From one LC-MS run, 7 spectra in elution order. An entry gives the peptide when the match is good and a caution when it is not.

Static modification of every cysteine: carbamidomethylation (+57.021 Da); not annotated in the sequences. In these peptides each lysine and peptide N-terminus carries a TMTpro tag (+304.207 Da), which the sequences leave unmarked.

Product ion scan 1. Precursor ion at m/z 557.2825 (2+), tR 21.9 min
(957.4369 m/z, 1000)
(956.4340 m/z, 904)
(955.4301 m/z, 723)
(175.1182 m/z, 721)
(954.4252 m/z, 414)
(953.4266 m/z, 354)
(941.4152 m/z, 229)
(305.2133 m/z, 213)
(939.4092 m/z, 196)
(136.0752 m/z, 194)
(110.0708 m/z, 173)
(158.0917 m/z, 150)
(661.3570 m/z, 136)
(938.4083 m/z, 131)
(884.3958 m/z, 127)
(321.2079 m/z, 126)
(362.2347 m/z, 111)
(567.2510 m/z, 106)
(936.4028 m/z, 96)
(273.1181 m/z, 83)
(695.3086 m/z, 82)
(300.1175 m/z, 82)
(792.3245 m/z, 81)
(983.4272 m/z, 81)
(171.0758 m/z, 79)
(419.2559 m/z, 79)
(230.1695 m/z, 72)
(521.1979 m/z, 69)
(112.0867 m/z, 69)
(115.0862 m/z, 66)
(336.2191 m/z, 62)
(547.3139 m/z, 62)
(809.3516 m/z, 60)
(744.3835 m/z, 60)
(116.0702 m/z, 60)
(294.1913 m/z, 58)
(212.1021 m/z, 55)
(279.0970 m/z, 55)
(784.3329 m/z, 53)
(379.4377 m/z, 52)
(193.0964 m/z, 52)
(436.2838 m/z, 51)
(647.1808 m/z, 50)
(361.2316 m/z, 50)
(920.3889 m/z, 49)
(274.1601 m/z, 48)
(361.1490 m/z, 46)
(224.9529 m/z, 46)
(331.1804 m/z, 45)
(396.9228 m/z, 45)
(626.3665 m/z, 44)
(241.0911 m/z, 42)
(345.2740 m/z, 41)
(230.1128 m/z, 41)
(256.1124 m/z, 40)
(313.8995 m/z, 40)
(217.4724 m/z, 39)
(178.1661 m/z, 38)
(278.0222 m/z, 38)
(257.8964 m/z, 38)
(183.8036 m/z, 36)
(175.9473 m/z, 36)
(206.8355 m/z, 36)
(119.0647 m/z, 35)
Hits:
- NQGGYDR, 55%
Fragment annotation:
(957.4369 m/z, 1000) (?)
(956.4340 m/z, 904) (?)
(955.4301 m/z, 723) (?)
(175.1182 m/z, 721) (y1)
(954.4252 m/z, 414) (?)
(953.4266 m/z, 354) (?)
(941.4152 m/z, 229) (?)
(305.2133 m/z, 213) (cleaved tag)
(939.4092 m/z, 196) (?)
(136.0752 m/z, 194) (immonium Y)
(110.0708 m/z, 173) (?)
(158.0917 m/z, 150) (y1-NH3)
(661.3570 m/z, 136) (b4)
(938.4083 m/z, 131) (?)
(884.3958 m/z, 127) (?)
(321.2079 m/z, 126) (?)
(362.2347 m/z, 111) (?)
(567.2510 m/z, 106) (y5)
(936.4028 m/z, 96) (?)
(273.1181 m/z, 83) (y2-NH3)
(695.3086 m/z, 82) (y6)
(300.1175 m/z, 82) (?)
(792.3245 m/z, 81) (?)
(983.4272 m/z, 81) (?)
(171.0758 m/z, 79) (?)
(419.2559 m/z, 79) (b1)
(230.1695 m/z, 72) (?)
(521.1979 m/z, 69) (?)
(112.0867 m/z, 69) (immonium R-NH3)
(115.0862 m/z, 66) (?)
(336.2191 m/z, 62) (?)
(547.3139 m/z, 62) (b2)
(809.3516 m/z, 60) (?)
(744.3835 m/z, 60) (?)
(116.0702 m/z, 60) (?)
(294.1913 m/z, 58) (?)
(212.1021 m/z, 55) (?)
(279.0970 m/z, 55) (?)
(784.3329 m/z, 53) (?)
(379.4377 m/z, 52) (?)
(193.0964 m/z, 52) (?)
(436.2838 m/z, 51) (?)
(647.1808 m/z, 50) (?)
(361.2316 m/z, 50) (?)
(920.3889 m/z, 49) (?)
(274.1601 m/z, 48) (?)
(361.1490 m/z, 46) (?)
(224.9529 m/z, 46) (?)
(331.1804 m/z, 45) (?)
(396.9228 m/z, 45) (?)
(626.3665 m/z, 44) (?)
(241.0911 m/z, 42) (?)
(345.2740 m/z, 41) (?)
(230.1128 m/z, 41) (?)
(256.1124 m/z, 40) (?)
(313.8995 m/z, 40) (?)
(217.4724 m/z, 39) (?)
(178.1661 m/z, 38) (?)
(278.0222 m/z, 38) (?)
(257.8964 m/z, 38) (?)
(183.8036 m/z, 36) (?)
(175.9473 m/z, 36) (?)
(206.8355 m/z, 36) (?)
(119.0647 m/z, 35) (?)

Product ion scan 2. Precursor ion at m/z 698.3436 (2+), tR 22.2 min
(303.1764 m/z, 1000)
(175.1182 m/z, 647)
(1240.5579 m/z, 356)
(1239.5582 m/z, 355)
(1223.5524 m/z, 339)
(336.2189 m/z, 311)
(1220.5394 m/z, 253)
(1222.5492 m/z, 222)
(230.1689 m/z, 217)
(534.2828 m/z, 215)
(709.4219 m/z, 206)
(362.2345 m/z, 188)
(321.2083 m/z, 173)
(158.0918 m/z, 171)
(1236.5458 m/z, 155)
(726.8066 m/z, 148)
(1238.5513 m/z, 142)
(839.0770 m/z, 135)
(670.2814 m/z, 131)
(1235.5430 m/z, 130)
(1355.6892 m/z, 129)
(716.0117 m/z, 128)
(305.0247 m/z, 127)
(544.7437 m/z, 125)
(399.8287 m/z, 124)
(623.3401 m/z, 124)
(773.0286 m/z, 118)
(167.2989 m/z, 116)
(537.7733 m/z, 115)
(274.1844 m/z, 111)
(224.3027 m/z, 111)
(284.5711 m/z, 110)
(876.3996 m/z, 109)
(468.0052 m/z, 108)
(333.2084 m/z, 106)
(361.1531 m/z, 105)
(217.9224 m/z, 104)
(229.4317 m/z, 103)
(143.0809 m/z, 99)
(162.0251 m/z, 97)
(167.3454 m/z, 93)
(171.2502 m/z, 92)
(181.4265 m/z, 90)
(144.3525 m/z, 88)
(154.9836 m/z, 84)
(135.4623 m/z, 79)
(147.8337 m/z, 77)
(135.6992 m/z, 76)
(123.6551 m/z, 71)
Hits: not identified

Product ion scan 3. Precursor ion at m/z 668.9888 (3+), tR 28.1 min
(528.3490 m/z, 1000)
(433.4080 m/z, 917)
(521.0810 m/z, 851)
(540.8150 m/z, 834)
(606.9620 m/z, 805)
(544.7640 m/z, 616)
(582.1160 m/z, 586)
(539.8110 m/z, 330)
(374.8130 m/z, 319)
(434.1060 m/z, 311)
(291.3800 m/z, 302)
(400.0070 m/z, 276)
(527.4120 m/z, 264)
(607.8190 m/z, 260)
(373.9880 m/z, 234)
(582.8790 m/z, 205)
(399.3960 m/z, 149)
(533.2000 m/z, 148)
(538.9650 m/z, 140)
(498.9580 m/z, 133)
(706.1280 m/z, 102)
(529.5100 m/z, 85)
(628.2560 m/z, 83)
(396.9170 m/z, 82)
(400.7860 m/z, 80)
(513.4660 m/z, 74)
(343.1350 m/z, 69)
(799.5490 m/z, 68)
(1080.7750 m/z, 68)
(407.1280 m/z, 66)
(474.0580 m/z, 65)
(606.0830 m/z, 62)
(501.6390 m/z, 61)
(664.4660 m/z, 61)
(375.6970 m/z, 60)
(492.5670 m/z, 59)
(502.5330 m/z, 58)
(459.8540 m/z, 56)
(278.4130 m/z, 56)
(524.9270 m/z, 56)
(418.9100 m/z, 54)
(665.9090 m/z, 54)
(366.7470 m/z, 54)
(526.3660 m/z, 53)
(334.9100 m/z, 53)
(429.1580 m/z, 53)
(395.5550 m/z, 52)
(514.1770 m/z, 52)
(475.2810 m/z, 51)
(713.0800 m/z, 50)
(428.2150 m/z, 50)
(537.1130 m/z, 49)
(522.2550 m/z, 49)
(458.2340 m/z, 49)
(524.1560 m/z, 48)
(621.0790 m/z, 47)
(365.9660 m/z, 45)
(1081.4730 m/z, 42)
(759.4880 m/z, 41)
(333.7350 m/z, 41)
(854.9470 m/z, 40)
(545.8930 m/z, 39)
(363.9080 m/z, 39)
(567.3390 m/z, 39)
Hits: unassigned

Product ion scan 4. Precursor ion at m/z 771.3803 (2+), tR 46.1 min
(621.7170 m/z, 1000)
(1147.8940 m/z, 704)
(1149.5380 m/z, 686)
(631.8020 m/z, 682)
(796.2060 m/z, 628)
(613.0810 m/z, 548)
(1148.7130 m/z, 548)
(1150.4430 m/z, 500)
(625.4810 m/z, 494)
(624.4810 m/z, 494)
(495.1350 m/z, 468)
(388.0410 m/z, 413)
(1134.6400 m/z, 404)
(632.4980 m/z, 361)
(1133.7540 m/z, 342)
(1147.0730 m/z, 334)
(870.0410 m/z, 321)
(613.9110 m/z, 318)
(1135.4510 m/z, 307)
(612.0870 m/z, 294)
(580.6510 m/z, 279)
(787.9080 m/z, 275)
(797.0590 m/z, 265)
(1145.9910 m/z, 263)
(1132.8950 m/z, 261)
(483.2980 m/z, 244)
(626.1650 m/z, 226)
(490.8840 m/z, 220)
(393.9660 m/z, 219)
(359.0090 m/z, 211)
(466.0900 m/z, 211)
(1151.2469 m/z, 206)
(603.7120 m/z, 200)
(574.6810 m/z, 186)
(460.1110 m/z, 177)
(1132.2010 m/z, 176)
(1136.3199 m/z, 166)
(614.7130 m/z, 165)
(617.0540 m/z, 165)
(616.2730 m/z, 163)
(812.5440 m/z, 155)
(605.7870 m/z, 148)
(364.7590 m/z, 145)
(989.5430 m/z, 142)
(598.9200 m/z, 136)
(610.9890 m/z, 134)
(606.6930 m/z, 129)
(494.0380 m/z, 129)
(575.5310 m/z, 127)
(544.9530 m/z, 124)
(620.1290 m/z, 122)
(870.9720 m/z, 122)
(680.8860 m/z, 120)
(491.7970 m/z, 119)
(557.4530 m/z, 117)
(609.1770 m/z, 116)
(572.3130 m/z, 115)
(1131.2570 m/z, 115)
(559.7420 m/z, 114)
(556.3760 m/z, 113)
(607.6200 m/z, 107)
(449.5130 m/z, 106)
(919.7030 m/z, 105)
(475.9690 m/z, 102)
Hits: no peptide assigned

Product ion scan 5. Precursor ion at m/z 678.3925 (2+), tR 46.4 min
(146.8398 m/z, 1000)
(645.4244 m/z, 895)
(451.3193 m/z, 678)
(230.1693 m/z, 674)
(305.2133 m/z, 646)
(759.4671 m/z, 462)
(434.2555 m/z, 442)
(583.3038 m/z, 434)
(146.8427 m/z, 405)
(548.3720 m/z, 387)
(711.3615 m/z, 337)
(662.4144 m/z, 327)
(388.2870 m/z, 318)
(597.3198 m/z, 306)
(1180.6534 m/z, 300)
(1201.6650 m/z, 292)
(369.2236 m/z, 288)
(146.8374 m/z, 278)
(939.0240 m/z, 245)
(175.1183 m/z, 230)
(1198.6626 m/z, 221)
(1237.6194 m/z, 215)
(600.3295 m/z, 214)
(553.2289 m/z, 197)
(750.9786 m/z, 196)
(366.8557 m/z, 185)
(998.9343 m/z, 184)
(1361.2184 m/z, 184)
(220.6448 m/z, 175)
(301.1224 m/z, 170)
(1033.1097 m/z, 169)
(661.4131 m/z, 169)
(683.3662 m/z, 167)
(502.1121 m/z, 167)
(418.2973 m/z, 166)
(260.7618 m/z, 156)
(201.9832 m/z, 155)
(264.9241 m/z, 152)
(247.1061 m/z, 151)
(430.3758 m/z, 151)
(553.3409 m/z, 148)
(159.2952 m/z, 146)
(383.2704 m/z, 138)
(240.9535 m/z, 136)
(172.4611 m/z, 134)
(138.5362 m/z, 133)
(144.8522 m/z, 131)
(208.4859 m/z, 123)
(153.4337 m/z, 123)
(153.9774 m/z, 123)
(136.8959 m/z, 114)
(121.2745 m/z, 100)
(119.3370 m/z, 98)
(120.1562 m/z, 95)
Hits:
- EYPGGPK, 75%
Fragment annotation:
(146.8398 m/z, 1000) (?)
(645.4244 m/z, 895) (?)
(451.3193 m/z, 678) (y1)
(230.1693 m/z, 674) (?)
(305.2133 m/z, 646) (cleaved tag)
(759.4671 m/z, 462) (y5)
(434.2555 m/z, 442) (b1)
(583.3038 m/z, 434) (?)
(146.8427 m/z, 405) (?)
(548.3720 m/z, 387) (y2)
(711.3615 m/z, 337) (?)
(662.4144 m/z, 327) (y4)
(388.2870 m/z, 318) (?)
(597.3198 m/z, 306) (b2)
(1180.6534 m/z, 300) (?)
(1201.6650 m/z, 292) (?)
(369.2236 m/z, 288) (?)
(146.8374 m/z, 278) (?)
(939.0240 m/z, 245) (?)
(175.1183 m/z, 230) (?)
(1198.6626 m/z, 221) (?)
(1237.6194 m/z, 215) (?)
(600.3295 m/z, 214) (?)
(553.2289 m/z, 197) (?)
(750.9786 m/z, 196) (?)
(366.8557 m/z, 185) (?)
(998.9343 m/z, 184) (?)
(1361.2184 m/z, 184) (?)
(220.6448 m/z, 175) (?)
(301.1224 m/z, 170) (?)
(1033.1097 m/z, 169) (?)
(661.4131 m/z, 169) (?)
(683.3662 m/z, 167) (?)
(502.1121 m/z, 167) (?)
(418.2973 m/z, 166) (?)
(260.7618 m/z, 156) (?)
(201.9832 m/z, 155) (?)
(264.9241 m/z, 152) (?)
(247.1061 m/z, 151) (?)
(430.3758 m/z, 151) (?)
(553.3409 m/z, 148) (?)
(159.2952 m/z, 146) (?)
(383.2704 m/z, 138) (?)
(240.9535 m/z, 136) (?)
(172.4611 m/z, 134) (?)
(138.5362 m/z, 133) (?)
(144.8522 m/z, 131) (?)
(208.4859 m/z, 123) (?)
(153.4337 m/z, 123) (?)
(153.9774 m/z, 123) (?)
(136.8959 m/z, 114) (?)
(121.2745 m/z, 100) (?)
(119.3370 m/z, 98) (?)
(120.1562 m/z, 95) (?)

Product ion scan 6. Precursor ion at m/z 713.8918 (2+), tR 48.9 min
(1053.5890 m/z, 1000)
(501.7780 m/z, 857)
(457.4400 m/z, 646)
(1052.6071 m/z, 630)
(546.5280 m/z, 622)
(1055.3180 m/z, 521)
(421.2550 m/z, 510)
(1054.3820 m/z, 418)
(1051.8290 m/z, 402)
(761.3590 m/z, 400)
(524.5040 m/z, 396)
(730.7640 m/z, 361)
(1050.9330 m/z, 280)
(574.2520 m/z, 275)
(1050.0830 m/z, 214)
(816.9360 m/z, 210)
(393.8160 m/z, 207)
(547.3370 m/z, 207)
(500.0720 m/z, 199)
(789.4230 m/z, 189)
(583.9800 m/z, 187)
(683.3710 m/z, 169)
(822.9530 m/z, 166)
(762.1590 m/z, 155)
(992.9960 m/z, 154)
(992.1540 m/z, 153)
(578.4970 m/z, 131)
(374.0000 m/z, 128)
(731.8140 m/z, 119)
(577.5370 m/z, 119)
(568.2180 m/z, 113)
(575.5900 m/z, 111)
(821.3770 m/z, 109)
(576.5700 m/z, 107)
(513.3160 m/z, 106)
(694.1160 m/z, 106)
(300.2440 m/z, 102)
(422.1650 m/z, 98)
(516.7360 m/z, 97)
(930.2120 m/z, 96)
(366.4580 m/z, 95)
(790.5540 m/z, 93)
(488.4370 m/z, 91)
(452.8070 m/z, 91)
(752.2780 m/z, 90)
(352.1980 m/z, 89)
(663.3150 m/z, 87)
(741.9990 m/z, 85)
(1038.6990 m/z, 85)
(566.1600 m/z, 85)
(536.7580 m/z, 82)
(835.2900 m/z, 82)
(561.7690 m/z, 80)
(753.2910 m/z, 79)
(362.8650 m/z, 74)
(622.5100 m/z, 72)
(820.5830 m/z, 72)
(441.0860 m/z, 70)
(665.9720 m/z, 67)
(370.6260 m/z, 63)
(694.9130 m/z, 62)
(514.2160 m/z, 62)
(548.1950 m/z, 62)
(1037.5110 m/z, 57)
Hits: none found

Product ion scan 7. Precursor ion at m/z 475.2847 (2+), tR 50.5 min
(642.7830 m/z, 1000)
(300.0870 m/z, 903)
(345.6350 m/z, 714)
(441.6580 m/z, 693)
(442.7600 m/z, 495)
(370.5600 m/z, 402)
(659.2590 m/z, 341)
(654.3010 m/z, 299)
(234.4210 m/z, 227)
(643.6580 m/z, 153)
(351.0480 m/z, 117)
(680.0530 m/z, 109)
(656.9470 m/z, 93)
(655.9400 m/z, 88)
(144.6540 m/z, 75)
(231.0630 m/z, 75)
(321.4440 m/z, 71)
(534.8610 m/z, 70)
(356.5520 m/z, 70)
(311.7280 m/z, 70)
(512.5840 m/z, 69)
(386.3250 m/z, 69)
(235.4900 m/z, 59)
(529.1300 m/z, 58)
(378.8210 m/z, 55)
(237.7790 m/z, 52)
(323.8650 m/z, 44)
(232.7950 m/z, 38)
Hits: no peptide assigned

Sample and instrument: Species of origin: Homo sapiens. Peptides were generated by digestion with trypsin.